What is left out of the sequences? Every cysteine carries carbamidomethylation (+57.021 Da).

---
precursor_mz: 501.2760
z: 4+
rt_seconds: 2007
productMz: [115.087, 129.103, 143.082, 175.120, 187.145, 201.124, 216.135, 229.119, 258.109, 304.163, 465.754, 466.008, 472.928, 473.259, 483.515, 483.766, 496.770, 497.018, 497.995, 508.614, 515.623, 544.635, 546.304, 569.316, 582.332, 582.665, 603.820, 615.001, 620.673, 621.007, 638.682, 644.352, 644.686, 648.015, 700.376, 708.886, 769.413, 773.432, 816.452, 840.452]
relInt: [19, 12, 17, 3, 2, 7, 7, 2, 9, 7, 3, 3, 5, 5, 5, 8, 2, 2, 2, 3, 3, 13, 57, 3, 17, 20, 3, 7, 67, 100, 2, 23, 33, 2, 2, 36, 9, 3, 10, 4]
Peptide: AADLSKPIDKRIYKGTQ[Deamidated]P
ID confidence: 90%
Molecular formula: C89H148N24O28; Bonds covered: 8 of 17; Protein match: WD repeat-containing protein 20 (WDR20, Q8TBZ3); Position in protein: 84-101; Neutral mass: 2001.075 Da; Residues the ladder does not order: P7-I8, K10-P18
Fragment annotation:
- y9²⁺, 546.304
- y10²⁺, 603.820
- y12²⁺, 708.886
- y12³⁺, 472.928
- y13³⁺, 515.623
- y14²⁺, 816.452
- y14³⁺, 544.635
- y15³⁺, 582.332
- y16³⁺, 620.673
- y16⁴⁺, 465.754
- y17³⁺, 644.352
- y17⁴⁺, 483.515
- b2, 143.082
- b3, 258.109
- y8-H2O²⁺, 473.259
- y12-NH3²⁺, 700.376
- a2, 115.087
- parent-H2O⁴⁺, 496.770
- parent-NH3⁴⁺, 497.018
- y16⁴⁺ M+1, 466.008
- y17⁴⁺ M+1, 483.766
- y15³⁺ M+1, 582.665
- y16³⁺ M+1, 621.007
- y17³⁺ M+1, 644.686

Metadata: Sample from Homo sapiens. Ion dissociation was performed by HCD.